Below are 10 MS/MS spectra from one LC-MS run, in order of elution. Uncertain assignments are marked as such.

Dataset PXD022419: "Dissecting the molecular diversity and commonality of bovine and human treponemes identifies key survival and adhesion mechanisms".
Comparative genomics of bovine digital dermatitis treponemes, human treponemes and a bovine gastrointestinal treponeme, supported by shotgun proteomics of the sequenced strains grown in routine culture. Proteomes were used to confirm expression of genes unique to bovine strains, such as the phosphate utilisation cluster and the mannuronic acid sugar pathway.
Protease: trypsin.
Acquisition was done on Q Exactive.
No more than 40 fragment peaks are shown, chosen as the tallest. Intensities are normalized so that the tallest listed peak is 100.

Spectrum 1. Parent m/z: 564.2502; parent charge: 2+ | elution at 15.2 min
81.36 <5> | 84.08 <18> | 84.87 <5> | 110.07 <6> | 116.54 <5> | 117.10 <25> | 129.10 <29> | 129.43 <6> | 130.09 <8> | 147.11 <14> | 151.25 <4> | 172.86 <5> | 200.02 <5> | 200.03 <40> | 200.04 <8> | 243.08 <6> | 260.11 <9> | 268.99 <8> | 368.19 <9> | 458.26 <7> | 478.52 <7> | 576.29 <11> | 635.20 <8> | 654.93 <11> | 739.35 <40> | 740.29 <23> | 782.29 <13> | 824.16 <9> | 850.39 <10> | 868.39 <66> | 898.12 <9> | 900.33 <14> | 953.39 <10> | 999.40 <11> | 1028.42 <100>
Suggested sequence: no reliable match

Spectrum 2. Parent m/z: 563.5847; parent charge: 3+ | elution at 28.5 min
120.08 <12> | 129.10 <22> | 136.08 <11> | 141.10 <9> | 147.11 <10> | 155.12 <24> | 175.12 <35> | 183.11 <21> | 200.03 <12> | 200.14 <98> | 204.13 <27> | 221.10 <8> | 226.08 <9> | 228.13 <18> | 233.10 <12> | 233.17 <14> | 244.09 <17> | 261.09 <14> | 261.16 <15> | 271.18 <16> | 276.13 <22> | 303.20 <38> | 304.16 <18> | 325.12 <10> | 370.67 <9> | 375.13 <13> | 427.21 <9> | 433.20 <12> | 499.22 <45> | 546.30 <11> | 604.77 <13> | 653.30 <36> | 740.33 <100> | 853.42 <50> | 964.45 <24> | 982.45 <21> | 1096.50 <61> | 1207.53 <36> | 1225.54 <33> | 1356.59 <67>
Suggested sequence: no peptide assigned

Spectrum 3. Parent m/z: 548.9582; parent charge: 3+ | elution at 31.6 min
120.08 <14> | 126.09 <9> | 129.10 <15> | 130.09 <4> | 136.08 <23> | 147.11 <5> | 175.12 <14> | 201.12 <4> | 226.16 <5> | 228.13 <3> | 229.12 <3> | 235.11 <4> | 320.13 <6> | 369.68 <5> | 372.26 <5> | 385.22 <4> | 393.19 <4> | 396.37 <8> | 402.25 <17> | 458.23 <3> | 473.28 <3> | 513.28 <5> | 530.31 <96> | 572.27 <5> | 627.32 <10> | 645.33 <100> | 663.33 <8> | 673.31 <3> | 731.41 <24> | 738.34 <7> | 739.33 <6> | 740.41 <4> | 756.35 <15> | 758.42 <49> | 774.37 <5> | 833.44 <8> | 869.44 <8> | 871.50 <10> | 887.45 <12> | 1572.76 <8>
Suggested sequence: VDKDNTTIIDGAGK[Acetyl]R
Match probability: 90%
Backbone bonds with an ion: 10 of 14
Ions assigned:
K(ac)-NH3 immonium: 126.09
y1: 175.12
internal ID-CO: 201.12
internal GK[Acetyl]: 228.13
internal ID: 229.12
y3-NH3: 385.22
y3: 402.25
b4: 458.23
y4: 473.28
y5-NH3: 513.28
y5: 530.31
b5: 572.27
y6-H2O: 627.32
y6: 645.33
b6: 673.31
y7-H2O: 740.41
b7-H2O: 756.35
y7: 758.42
b7: 774.37
b8-H2O: 869.44
y8: 871.50
b8: 887.45

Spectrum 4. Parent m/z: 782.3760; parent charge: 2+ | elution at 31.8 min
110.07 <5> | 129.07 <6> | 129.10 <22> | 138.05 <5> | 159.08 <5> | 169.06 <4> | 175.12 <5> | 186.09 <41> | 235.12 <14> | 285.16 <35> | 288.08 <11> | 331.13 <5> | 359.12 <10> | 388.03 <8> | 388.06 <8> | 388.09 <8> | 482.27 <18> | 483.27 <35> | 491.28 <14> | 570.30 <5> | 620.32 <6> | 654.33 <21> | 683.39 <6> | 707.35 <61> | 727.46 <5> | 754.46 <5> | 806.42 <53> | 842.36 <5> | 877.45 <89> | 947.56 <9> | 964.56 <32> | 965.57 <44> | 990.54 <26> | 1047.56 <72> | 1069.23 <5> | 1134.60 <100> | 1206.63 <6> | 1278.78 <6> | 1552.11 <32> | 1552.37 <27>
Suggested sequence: AGDDASGLAVSEK[Carbamidomethyl]MR
Match probability: 60%
Other candidates: AGDDASGLAVSEKM[Carbamidomethyl]R (confidence 15%); anything else (confidence 25%)
Ions assigned under the best match:
b2: 129.07
internal AS: 159.08
y1: 175.12
internal GDD: 288.08
a4: 331.13
b4: 359.12
y3: 491.28
y4: 620.32
y5: 707.35
y6: 806.42
y7: 877.45
y8: 990.54
y9: 1047.56
y10: 1134.60

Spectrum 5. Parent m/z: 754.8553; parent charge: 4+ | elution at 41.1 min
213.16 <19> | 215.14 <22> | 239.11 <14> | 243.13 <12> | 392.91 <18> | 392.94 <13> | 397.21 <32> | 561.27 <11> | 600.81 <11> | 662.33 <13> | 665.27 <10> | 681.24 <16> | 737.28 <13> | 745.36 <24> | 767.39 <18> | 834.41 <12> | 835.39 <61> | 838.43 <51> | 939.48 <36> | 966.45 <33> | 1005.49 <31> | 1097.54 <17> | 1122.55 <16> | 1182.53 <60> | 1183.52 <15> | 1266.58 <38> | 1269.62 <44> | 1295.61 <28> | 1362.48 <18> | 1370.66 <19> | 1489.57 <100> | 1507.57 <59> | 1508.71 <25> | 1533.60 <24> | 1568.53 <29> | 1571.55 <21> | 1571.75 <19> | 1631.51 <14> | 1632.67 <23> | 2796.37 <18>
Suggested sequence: NDYHYEATC[Carbamidomethyl]IHEVAAGDKTAEQISYK selected as M+3
Match probability: 60%
Other candidates: anything else (confidence 40%)
Ions assigned:
y3: 397.21
y6: 767.39
y7: 838.43
y8: 939.48
b12: 1533.60
b13: 1632.67

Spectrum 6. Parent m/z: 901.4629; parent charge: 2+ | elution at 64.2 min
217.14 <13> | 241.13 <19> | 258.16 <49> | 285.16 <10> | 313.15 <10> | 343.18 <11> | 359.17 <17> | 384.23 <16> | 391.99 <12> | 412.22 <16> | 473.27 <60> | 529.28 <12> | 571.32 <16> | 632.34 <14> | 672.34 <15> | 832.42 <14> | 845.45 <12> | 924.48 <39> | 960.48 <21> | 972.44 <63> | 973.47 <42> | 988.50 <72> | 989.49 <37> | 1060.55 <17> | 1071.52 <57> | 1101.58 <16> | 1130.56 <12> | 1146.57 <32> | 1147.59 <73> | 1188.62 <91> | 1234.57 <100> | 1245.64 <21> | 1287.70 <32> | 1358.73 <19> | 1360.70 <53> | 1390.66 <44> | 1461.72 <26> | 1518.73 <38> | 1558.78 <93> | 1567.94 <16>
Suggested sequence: LMPTGGVSVDNVGEWIK
Match probability: 90%
Backbone bonds with an ion: 6 of 16 | Specificity: one end was not made by the enzyme
Ions assigned:
a2: 217.14
y5: 632.34
y7: 845.45
y8: 960.48
b11: 1071.52
y10: 1146.57
y11: 1245.64

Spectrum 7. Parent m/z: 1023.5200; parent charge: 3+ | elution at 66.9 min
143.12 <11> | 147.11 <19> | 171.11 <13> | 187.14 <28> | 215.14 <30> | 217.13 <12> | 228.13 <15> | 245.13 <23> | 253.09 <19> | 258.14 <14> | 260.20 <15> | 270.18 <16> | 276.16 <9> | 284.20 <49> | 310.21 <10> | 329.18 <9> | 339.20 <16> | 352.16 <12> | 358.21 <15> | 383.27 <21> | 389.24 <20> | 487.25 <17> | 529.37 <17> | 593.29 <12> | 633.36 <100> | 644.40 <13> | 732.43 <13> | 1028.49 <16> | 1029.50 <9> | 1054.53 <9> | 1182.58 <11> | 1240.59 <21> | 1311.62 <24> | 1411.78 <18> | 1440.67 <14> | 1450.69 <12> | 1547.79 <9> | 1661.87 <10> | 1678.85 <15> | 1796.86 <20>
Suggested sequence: IGVVGAGTM[Oxidation]GQGIITAFASHGYQVTVC[Carbamidomethyl]DIK selected as M+2
Match probability: 60%
Other candidates: anything else (confidence 40%)
Ions assigned:
a2: 143.12
y1: 147.11
b2: 171.11
y2: 260.20
b3: 270.18
y10: 1182.58
y16: 1796.86

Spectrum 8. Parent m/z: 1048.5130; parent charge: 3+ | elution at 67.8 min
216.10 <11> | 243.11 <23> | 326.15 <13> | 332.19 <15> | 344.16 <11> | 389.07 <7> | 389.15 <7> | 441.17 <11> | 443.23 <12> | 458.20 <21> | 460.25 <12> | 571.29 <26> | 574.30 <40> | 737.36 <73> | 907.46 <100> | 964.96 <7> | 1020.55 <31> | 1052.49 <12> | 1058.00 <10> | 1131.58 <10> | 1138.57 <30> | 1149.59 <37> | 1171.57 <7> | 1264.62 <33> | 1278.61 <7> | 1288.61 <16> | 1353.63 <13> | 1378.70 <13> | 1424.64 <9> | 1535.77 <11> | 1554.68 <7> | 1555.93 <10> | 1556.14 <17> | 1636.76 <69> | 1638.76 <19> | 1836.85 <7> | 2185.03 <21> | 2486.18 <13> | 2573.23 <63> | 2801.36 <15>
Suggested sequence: no peptide assigned

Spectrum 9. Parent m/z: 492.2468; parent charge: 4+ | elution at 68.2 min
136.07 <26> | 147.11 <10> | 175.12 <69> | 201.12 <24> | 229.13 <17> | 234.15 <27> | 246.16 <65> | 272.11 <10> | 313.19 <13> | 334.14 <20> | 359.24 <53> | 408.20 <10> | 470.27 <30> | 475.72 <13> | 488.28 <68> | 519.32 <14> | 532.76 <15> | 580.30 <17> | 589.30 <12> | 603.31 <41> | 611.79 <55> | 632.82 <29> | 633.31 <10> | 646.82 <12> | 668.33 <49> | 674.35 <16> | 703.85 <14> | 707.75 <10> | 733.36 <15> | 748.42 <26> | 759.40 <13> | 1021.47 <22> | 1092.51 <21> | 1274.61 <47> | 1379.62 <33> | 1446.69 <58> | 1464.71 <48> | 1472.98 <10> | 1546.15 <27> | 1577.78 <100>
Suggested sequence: no reliable match

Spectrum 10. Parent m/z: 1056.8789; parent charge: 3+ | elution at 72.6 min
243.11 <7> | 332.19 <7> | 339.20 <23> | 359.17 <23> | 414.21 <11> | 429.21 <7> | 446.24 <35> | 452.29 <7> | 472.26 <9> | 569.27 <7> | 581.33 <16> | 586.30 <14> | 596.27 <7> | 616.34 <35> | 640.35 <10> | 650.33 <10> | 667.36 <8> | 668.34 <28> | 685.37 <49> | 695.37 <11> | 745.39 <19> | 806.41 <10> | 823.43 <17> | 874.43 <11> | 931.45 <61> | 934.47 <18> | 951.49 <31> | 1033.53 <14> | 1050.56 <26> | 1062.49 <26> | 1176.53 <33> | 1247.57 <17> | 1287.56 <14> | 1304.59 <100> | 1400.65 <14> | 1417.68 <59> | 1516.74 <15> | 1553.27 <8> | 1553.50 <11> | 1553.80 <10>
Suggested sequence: TAWLNVP[Oxidation]LQLENQQVIGANMGEEGINQGK selected as M+1
Match probability: 90%
Backbone bonds with an ion: 16 of 28
Ions assigned:
internal NQ: 243.11
y3: 332.19
b3: 359.17
internal WLN: 414.21
y4-NH3: 429.21
y4: 446.24
b4: 472.26
b5-NH3: 569.27
b5: 586.30
y6: 616.34
b6-H2O: 667.36
b6-NH3: 668.34
b6: 685.37
y7: 745.39
y8: 874.43
y9: 931.45
y10: 1062.49
y11: 1176.53
y12: 1247.57
y13-NH3: 1287.56
y13: 1304.59
y14-NH3: 1400.65
y14: 1417.68
y15: 1516.74